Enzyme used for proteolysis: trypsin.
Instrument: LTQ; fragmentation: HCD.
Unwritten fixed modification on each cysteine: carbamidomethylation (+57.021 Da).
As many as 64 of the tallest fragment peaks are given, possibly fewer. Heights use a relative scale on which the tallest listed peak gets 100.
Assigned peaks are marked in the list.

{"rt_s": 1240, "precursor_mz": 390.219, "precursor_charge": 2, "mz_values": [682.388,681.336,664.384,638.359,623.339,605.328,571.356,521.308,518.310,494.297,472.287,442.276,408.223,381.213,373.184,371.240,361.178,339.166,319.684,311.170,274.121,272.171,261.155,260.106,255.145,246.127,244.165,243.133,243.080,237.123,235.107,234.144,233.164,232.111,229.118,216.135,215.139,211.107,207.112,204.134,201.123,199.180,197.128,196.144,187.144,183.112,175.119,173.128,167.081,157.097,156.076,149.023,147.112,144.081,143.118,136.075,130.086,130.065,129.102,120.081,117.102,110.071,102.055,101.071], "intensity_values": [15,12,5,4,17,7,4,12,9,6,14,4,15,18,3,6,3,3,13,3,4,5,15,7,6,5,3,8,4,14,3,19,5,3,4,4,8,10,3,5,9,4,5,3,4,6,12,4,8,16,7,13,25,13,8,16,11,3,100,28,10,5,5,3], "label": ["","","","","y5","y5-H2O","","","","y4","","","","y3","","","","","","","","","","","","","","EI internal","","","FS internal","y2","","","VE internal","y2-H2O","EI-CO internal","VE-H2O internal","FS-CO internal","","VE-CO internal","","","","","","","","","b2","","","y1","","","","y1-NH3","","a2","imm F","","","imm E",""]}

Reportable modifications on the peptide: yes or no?
No, there is none to report.

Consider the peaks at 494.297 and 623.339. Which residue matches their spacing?
For a gap of 129.042, the match is glutamate (E), with residue mass 129.043.

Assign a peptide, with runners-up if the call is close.
GVEIFSK
Estimated confidence: 0.99

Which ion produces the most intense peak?
The peak at m/z 129.102 is the ion a2, which here means the first 2 residues (GV), charge 1+, minus CO.

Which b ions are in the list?
b2.

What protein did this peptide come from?
Alpha/beta-Hydrolases superfamily protein (MAGL15, A0A1P8B9I4), residues 97 to 103 (shared; other genes: 4).

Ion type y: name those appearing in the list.
y1, y2, y3, y4 and y5.